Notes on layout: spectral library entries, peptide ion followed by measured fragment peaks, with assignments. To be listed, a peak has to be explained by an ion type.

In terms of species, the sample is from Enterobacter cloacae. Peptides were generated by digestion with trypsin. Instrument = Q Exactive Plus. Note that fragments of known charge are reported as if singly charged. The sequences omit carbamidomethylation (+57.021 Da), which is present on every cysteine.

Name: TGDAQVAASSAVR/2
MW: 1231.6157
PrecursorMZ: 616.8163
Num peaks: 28
101.072 32 Q immonium
158.093 20 y1-NH3
159.076 114 b2
175.119 208 y1
187.072 30 internal DA
200.104 113 internal AQ
244.094 26 internal GDA
256.093 20 b3-H2O
274.104 353 b3
315.129 26 internal DAQ
317.148 36 a4
327.130 35 b4-H2O
345.141 135 b4
345.225 19 y3
432.260 32 y4
435.745 39 y9-H2O++
455.188 68 b5-H2O
473.200 111 b5
519.290 193 y5
554.260 32 b6-H2O
555.243 15 b6-NH3
572.266 29 b6
590.327 293 y6
661.365 999 y7
760.433 615 y8
871.463 28 y9-NH3
888.494 222 y9
959.524 86 y10
Posterior probability: 99%

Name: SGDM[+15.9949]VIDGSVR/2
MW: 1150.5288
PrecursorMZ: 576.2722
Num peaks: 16
86.097 653 L/I immonium
145.061 74 b2
158.093 54 y1-NH3
175.119 336 y1
260.088 311 b3
320.093 59 internal GDM[+15.9949]
344.193 78 y3-NH3
407.123 300 b4
418.242 451 y4
442.195 93 b5-CH4SO
478.200 155 a5
506.193 73 b5
533.268 766 y5
646.354 999 y6
745.421 488 y7
892.457 77 y8
Posterior probability: 99%

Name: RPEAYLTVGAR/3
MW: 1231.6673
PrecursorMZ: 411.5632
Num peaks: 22
86.097 999 L/I immonium
102.056 57 E immonium
112.088 48 R-NH3 immonium
136.076 329 Y immonium
158.093 70 y1-NH3
173.129 135 internal TV-CO
175.119 333 y1
201.124 73 internal TV
228.135 63 internal VGA
286.152 56 y3-NH3
303.178 353 y3
383.203 62 b3
402.247 209 y4
454.243 186 b4
503.296 330 y5
589.310 161 a5
616.378 40 y6
617.304 505 b5
702.390 59 a6
730.389 133 b6
813.423 60 b7-H2O
831.436 39 b7
Posterior probability: 99%

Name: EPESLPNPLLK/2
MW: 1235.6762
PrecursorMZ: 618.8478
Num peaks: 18
86.097 729 L/I immonium
102.056 191 a1
129.103 237 y1-H2O
130.087 73 y1-NH3
147.113 137 y1
199.108 52 a2
209.092 252 b2-H2O
227.103 49 b2
260.196 58 y2
338.135 111 b3-H2O
422.241 105 internal LPNP
425.167 133 b4-H2O
470.335 244 y4
535.326 67 internal PNPLL
681.431 999 y6
794.513 88 y7
881.546 128 y8
1010.593 43 y9
Posterior probability: 99%

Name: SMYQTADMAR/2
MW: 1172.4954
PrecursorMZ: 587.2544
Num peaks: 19
84.045 71 Q-NH3 immonium
101.072 93 Q immonium
104.054 54 M immonium
136.076 999 Y immonium
175.119 299 y1
191.085 481 a2
219.080 287 b2
246.157 51 y2
292.129 221 internal YQ
377.197 259 y3
382.146 40 b3
387.685 53 y7-H2O++
492.226 99 y4
563.262 298 y5
664.310 864 y6
774.358 100 y7-H2O
775.345 265 y7-NH3
792.369 475 y7
955.433 563 y8
Posterior probability: 99%

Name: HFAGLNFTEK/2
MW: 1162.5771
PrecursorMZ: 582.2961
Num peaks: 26
84.045 101 E-H2O immonium
84.082 154 K-NH3 immonium
86.097 502 L/I immonium
87.056 32 N immonium
102.056 106 E immonium
110.072 999 H immonium
120.081 208 F immonium
129.103 221 y1-H2O
130.087 101 y1-NH3
147.113 186 y1
257.141 527 a2
276.157 53 y2
285.135 513 b2
338.158 59 b3-H2O
377.205 83 y3
506.258 30 y4-H2O
524.271 61 y4
526.280 37 b5
638.320 57 y5
640.322 137 b6
808.420 124 y7
861.443 32 y8-H2O
879.460 436 y8
1008.519 30 y9-H2O
1026.527 300 y9
1163.595 373 p
Posterior probability: 99%